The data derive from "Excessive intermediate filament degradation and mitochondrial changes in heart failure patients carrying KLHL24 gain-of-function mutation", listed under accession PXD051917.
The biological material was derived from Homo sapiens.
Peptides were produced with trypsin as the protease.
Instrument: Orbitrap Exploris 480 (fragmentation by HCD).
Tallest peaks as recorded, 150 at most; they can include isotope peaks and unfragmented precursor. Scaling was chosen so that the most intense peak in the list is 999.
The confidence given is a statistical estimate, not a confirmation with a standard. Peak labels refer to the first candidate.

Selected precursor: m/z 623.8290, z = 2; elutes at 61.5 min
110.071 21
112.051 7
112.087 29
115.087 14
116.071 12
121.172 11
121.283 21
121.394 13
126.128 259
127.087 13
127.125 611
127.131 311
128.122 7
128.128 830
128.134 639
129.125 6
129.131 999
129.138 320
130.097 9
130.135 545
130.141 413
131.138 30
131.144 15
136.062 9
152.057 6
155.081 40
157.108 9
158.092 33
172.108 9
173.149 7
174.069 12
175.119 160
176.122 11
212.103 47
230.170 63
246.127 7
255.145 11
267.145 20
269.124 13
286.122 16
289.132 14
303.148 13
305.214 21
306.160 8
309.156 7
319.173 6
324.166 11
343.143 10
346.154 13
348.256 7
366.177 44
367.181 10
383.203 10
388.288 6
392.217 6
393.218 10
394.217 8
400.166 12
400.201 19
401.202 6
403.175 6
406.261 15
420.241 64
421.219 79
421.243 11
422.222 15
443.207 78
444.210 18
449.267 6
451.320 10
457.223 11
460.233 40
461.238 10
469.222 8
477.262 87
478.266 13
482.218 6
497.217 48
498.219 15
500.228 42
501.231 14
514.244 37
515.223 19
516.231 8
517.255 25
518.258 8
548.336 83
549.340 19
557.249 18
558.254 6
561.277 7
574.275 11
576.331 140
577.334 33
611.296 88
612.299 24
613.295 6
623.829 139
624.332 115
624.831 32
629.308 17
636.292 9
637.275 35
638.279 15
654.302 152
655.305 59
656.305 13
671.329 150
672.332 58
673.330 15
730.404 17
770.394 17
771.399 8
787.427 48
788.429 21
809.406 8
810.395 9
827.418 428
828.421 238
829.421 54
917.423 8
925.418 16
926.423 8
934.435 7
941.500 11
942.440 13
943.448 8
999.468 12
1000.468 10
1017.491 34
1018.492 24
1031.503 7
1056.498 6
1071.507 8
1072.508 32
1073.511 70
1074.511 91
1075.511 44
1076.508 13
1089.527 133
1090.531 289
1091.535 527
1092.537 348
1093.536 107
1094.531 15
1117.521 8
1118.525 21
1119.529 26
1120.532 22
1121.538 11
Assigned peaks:
y1 175.119
y2 306.160
y4 460.233
y5 517.255
y6 574.275
y7 671.329
y8 770.394
y9 827.418
b1 420.241
b2 477.262
b3 576.331
b5 730.404
b6 787.427
b8 941.500
y1-H2O 157.108
y1-NH3 158.092
y2-NH3 289.132
y3-NH3 346.154
y4-NH3 443.207
y5-NH3 500.228
y6-NH3 557.249
y7-NH3 654.302
y9-NH3 810.395
a2 449.267
a3 548.336
precursor++ 623.829
internal PG-CO 127.087
internal PG 155.081
internal PGG 212.103
internal GGPG 269.124
internal PGM 286.122
internal PGGP 309.156
internal GPGM 343.143
internal PGGPG 366.177
internal PGGPGM 497.217
immonium R-NH3 112.087
cleaved tag 305.214
reporter 126.128
reporter 127.125
reporter 127.131
reporter 128.122
reporter 128.128
reporter 128.134
reporter 129.125
reporter 129.131
reporter 129.138
reporter 130.135
reporter 130.141
reporter 131.138
reporter 131.144
y1 iso1 176.122
internal PGGPG iso1 367.181
b1 iso1 421.243
y4-NH3 iso1 444.210
y4 iso1 461.238
b2 iso1 478.266
internal PGGPGM iso1 498.219
y5-NH3 iso1 501.231
y5 iso1 518.258
a3 iso1 549.340
y6-NH3 iso1 558.254
b3 iso1 577.334
precursor++ iso1 624.332
precursor++ iso2 624.831
y7-NH3 iso1 655.305
y7-NH3 iso2 656.305
y7 iso1 672.332
y7 iso2 673.330
y8 iso1 771.399
b6 iso1 788.429
y9 iso1 828.421
y9 iso2 829.421
Interpretation: [TMTpro]-DGVPGGPGMR
ID confidence: confident
Modifications: a TMTpro tag on the N-terminus | Monoisotopic mass: 1245.6460 Da | Matched intensity: 74% | Bonds covered: 8 of 9 | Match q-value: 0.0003 | Species: Homo sapiens | Measured neutral mass: 1245.643 Da | Order not shown by the fragments: P7-G8